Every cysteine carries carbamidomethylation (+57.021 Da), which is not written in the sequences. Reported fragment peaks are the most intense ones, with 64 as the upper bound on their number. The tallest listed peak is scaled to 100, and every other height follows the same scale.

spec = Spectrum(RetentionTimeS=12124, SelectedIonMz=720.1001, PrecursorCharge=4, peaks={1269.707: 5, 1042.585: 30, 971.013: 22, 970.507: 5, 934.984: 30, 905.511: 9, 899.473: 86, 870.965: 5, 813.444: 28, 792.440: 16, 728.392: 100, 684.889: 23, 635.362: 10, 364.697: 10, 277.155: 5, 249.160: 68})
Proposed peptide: YISDDAGSEAAGDWAVQVHLAAEAFKR
Confidence: 90%
PTMs: none; Molecular formula: C127H189N35O42; Intensity explained: 71%; Bond coverage: 11 of 26; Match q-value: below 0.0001; From protein: Nucleosidase (PP_3254, Q88HU9); Observed mass: 2876.371 Da; Residues whose order the peaks leave open: Y1-I2, S3-E9, W14-A15, Q17-V18, A21-R27
Fragment ions: y7 792.440, y8 905.511, y9 1042.585, y11 1269.707, y11 2+ 635.362, y12 2+ 684.889, y14 2+ 813.444, y15 2+ 870.965, y16 2+ 899.473, y17 2+ 934.984, y18 2+ 970.507, b2 277.155, a2 249.160

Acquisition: Species of origin: Pseudomonas putida KT2440. Sample details: strain: PaW85 (KT2440 isogenic); material: whole cells; genotype: truA deletion; medium: M9 glucose + casamino acids; time: mid-log phase. enzyme=trypsin. Measurements were performed with LTQ Orbitrap XL as the instrument.